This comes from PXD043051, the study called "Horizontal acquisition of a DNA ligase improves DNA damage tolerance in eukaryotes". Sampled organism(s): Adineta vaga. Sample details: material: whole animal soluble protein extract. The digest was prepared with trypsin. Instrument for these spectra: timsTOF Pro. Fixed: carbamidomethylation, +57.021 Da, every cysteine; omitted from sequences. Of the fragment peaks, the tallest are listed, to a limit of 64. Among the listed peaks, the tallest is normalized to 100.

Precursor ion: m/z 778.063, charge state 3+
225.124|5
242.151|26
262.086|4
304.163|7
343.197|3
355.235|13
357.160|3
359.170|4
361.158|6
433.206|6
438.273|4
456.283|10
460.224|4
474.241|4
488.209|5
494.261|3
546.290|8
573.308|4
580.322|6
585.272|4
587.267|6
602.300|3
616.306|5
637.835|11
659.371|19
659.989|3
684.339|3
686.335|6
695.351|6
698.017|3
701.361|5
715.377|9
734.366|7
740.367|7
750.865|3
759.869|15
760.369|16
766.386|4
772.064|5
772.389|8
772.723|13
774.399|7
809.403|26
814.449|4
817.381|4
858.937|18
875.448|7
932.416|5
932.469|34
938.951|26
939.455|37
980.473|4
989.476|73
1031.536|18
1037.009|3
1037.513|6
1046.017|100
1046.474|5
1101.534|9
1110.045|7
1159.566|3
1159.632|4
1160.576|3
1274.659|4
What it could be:
1) LQITCVVEDDKVGTDLLEER | very high, 99%
Calculated mass: 2331.1628 Da
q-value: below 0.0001
From protein: Elongation factor 1-beta (EDS130_LOCUS13945, A0A814FG45)
Location: 198-217
Order not shown by the fragments: E19-R20
Fragment matches:
225.124|5 <b2-NH3>
242.151|26 <b2>
262.086|4 <int TC>
304.163|7 <y2>
343.197|3 <int QIT>
355.235|13 <b3>
357.160|3 <?>
359.170|4 <?>
361.158|6 <?>
433.206|6 <y3>
438.273|4 <b4-H2O>
456.283|10 <b4>
460.224|4 <int TCVV>
474.241|4 <int ITCV>
488.209|5 <?>
494.261|3 <?>
546.290|8 <y4>
573.308|4 <?>
580.322|6 <y10++>
585.272|4 <?>
587.267|6 <?>
602.300|3 <?>
616.306|5 <b5>
637.835|11 <y11++>
659.371|19 <y5>
659.989|3 <y17+++>
684.339|3 <?>
686.335|6 <y12-H2O++>
695.351|6 <y12++>
698.017|3 <?>
701.361|5 <?>
715.377|9 <b6>
734.366|7 <?>
740.367|7 <y19+++>
750.865|3 <y13-H2O++>
759.869|15 <y13++>
760.369|16 <y13++ iso1>
766.386|4 <?>
772.064|5 <precursor-H2O+++>
772.389|8 <precursor-NH3+++>
772.723|13 <precursor-NH3+++ iso1>
774.399|7 <y6>
809.403|26 <y14++>
814.449|4 <b7>
817.381|4 <?>
858.937|18 <y15++>
875.448|7 <y7>
932.416|5 <?>
932.469|34 <y8>
938.951|26 <y16++>
939.455|37 <y16++ iso1>
980.473|4 <y17-H2O++>
989.476|73 <y17++>
1031.536|18 <y9>
1037.009|3 <y18-H2O++>
1037.513|6 <y18-NH3++>
1046.017|100 <y18++>
1046.474|5 <?>
1101.534|9 <y19-NH3++>
1110.045|7 <y19++>
1159.566|3 <?>
1159.632|4 <y10>
1160.576|3 <?>
1274.659|4 <y11>